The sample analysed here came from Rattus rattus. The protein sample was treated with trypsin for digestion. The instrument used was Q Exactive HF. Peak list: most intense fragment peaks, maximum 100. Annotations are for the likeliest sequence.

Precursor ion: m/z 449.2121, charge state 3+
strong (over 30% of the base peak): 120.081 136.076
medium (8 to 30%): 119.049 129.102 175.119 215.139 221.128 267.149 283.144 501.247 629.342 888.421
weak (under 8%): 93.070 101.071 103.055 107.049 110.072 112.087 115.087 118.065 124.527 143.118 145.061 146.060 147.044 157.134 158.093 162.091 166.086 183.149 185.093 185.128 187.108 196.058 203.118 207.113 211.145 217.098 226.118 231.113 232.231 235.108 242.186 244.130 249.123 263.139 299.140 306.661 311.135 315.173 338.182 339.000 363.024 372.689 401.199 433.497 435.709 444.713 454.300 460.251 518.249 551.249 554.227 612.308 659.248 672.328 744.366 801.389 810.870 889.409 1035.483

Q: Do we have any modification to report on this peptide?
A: None.

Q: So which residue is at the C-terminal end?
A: Arginine [R].

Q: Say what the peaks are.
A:
175.119,y1 +R
338.182,y2 +Y
501.247,y3 +Y
629.342,y4 +K
315.173,y4²⁺
744.366,y5 +D
372.689,y5²⁺
801.389,y6 +G
401.199,y6²⁺
888.421,y7 +S
444.713,y7²⁺
1035.483,y8 +F
518.249,y8²⁺
311.135,b2 +YF
158.093,y1-NH3
612.308,y4-NH3
306.661,y4-NH3²⁺
435.709,y7-H2O²⁺
283.144,a2
145.061,SG internal
207.113,FS-CO internal
217.098,FS-H2O internal
235.108,FS internal
244.130,DK internal
112.087,immonium R-NH3
120.081,immonium F
136.076,immonium Y

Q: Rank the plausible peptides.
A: YFFSGDKYYR, 0.99

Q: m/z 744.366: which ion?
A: Assignment for m/z 744.366: y5, i.e. the last 5 residues (DKYYR), charge 1+.

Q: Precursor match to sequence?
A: theoretical_mz=449.2119; error=+0.4 ppm.

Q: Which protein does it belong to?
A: Aa1018 (Vtn, Q7TQ11, Rattus norvegicus), residues 450 to 459.